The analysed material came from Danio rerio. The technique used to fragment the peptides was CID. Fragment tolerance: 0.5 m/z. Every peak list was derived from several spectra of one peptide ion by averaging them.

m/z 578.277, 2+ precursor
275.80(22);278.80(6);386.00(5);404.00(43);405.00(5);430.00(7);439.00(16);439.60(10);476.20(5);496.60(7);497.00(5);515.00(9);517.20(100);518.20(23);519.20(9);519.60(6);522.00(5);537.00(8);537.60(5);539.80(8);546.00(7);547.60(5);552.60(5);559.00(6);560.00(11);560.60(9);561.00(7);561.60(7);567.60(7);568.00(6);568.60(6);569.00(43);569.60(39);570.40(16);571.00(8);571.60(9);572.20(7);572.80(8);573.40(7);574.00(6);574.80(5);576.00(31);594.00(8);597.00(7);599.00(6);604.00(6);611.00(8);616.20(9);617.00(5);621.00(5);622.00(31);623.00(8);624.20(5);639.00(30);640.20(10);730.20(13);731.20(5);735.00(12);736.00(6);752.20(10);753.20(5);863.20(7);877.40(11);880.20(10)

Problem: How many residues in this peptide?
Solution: Residue count: 9.

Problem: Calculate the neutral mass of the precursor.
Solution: With 1.00728 as the proton mass, (m/z − 1.00728) × 2 = 1154.539 Da.

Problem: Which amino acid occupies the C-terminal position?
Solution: Arginine, written R.

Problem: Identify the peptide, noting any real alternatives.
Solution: YDM[+15.9949]NVLQTR
Chance of being right: 99%

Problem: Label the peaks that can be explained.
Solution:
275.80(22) y2;278.80(6) b2;386.00(5) y3-H2O;404.00(43) y3;405.00(5) y3+i;430.00(7) n/a;439.00(16) y7^2;439.60(10) n/a;476.20(5) n/a;496.60(7) n/a;497.00(5) n/a;515.00(9) n/a;517.20(100) y4;518.20(23) y4+i;519.20(9) n/a;519.60(6) n/a;522.00(5) b4-H2O;537.00(8) n/a;537.60(5) n/a;539.80(8) n/a;546.00(7) n/a;547.60(5) n/a;552.60(5) n/a;559.00(6) n/a;560.00(11) n/a;560.60(9) n/a;561.00(7) n/a;561.60(7) n/a;567.60(7) n/a;568.00(6) n/a;568.60(6) n/a;569.00(43) precursor-H2O^2;569.60(39) n/a;570.40(16) n/a;571.00(8) n/a;571.60(9) n/a;572.20(7) n/a;572.80(8) n/a;573.40(7) n/a;574.00(6) n/a;574.80(5) n/a;576.00(31) n/a;594.00(8) n/a;597.00(7) n/a;599.00(6) n/a;604.00(6) n/a;611.00(8) n/a;616.20(9) y5;617.00(5) n/a;621.00(5) b5-H2O;622.00(31) b5-NH3;623.00(8) b5-NH3+i;624.20(5) n/a;639.00(30) b5;640.20(10) n/a;730.20(13) y6;731.20(5) y6+i;735.00(12) b6-NH3;736.00(6) b6-NH3+i;752.20(10) b6;753.20(5) b6+i;863.20(7) b7-NH3;877.40(11) y7;880.20(10) b7

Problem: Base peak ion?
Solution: That's y4 at m/z 517.20, in other words the last 4 residues (LQTR), charge 1+.

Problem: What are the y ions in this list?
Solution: y2, y3, y4, y5, y6 and y7.

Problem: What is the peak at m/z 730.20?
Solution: Assignment for m/z 730.20: y6, i.e. the last 6 residues (NVLQTR), charge 1+.

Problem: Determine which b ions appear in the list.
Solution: b2, b5, b6 and b7.